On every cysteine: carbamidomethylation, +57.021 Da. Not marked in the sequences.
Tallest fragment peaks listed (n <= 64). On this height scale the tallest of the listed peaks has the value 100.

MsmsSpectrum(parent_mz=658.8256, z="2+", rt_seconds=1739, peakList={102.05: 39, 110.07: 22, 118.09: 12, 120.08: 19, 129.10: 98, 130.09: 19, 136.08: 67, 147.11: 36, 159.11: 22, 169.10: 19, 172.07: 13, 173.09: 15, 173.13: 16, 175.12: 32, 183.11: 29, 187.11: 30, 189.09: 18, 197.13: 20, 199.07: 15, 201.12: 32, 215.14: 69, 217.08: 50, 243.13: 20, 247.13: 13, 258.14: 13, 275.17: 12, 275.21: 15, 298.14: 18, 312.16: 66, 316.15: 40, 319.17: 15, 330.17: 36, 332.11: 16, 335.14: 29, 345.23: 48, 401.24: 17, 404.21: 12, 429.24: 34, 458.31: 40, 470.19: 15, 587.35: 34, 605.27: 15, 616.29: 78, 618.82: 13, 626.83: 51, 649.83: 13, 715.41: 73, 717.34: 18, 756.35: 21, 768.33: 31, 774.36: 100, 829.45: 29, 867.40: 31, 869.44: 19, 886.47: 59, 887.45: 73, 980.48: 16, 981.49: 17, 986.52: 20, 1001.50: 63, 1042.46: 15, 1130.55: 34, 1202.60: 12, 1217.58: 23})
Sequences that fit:
1. VSEDGNGAEIGLR | confident
PTMs: none; Elemental formula: C53H89N17O22; Mass error: -0.1 ppm; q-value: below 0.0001; Neutral mass: 1315.637 Da; Order not fixed by the main ion series: G7-A8, G11-L12
Interpreted peaks:
102.05 Imm-E
159.11 a2
169.10 b2-18
175.12 y1
187.11 b2
298.14 b3-18
316.15 b3
332.11 int(SED)
345.23 y3
458.31 y4
470.19 b5-18
587.35 y5
715.41 y7
829.45 y8
886.47 y9
1001.50 y10
1130.55 y11
1217.58 y12
Likely co-fragmented peptide: ISEVLGTPDEQK, charge 2, m/z 658.34; its peaks: y1 147.11, b2 201.12, y2 275.17, b3 330.17, y3 404.21, b4 429.24, y5 616.29, y6 717.34, y7 774.36, y8 887.45, y9 986.52, y11 1202.60

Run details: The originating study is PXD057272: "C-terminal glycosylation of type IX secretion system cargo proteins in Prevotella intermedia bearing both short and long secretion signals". Sample from Prevotella intermedia ATCC 25611 = DSM 20706. Protein cleavage by trypsin. Data acquired on Orbitrap Fusion Lumos.